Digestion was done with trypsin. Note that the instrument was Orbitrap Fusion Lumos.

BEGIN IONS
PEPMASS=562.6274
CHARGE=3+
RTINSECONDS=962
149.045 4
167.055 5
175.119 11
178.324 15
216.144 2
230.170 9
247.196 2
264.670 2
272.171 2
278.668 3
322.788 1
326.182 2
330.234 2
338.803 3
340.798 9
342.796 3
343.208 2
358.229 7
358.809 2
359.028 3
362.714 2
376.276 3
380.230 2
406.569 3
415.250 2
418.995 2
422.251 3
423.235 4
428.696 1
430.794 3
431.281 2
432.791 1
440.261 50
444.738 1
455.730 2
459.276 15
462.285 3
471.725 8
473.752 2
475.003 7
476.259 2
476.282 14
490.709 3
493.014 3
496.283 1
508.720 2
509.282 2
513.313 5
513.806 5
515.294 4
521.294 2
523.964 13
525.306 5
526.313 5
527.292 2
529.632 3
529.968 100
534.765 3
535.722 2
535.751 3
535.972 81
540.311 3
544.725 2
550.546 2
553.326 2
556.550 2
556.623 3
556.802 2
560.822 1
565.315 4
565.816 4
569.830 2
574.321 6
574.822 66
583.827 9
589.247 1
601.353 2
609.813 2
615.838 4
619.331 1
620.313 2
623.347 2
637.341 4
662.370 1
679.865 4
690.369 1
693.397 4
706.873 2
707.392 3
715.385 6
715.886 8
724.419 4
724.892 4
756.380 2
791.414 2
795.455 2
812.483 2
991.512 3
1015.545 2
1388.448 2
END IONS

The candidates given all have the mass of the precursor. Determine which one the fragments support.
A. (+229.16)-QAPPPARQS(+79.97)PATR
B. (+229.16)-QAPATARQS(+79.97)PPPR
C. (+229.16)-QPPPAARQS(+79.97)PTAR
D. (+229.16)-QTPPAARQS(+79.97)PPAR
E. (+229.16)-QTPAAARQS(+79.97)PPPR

Candidate D. How many b and y ions does each candidate match? 4 for A, 5 for B, 3 for C, 10 for D and 5 for E.

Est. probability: 0.99
Fragment assignments: y1 (175.119), cleaved tag (230.170), y3-NH3 (326.182), a1 (330.234), y3 (343.208), b1 (358.229), y4-H2O (422.251), y4-NH3 (423.235), a2 (431.281), y4 (440.261), b2 (459.276), b7(2+) (476.282), y5-H3PO4 (509.282), parent-H3PO4(3+) (529.968), b8(2+) (540.311), parent-H2O(3+) (556.623), y11-H3PO4(2+) (565.315), y11-H3PO4(2+) isotope (565.816), b9-H3PO4(2+) (574.822), y5-H2O (589.247), y12-H3PO4(2+) (615.838), b10-H3PO4(2+) (623.347), y6-H3PO4 (637.341), b5-NH3 (707.392), b5 (724.419), b12(2+) (756.380), b6 (795.455)